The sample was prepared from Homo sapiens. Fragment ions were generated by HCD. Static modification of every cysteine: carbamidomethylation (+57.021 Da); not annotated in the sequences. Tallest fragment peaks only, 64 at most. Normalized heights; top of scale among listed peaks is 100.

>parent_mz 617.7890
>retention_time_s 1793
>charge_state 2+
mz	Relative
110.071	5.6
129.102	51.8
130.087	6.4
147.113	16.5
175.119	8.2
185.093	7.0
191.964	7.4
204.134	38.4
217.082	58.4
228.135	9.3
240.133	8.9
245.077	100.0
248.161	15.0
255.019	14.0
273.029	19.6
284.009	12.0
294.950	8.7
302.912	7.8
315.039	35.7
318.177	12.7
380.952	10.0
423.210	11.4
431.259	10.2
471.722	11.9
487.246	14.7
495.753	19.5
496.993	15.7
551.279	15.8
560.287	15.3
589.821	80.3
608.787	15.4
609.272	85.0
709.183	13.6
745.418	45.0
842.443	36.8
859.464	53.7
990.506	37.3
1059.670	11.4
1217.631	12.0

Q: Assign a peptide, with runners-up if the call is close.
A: DEMNGKELNGK
Estimated confidence: 99%

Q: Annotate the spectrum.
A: 147.11 [y1]; 204.13 [y2]; 318.18 [y3]; 431.26 [y4]; 745.42 [y7]; 859.46 [y8]; 990.51 [y9]; 495.75 [y9²⁺]; 245.08 [b2]; 129.10 [y1-H2O]; 130.09 [y1-NH3]; 842.44 [y8-NH3]; 487.25 [y9-NH3²⁺]; 217.08 [a2]; 608.79 [precursor-H2O²⁺]; 609.27 [precursor-NH3²⁺]; 228.14 [internal-LN]

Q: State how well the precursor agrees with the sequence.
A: From the calculated m/z, 617.7903, an error of -2.0 ppm follows.

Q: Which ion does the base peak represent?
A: The peak at m/z 245.077 is the ion b2, which here means the first 2 residues (DE), charge 1+.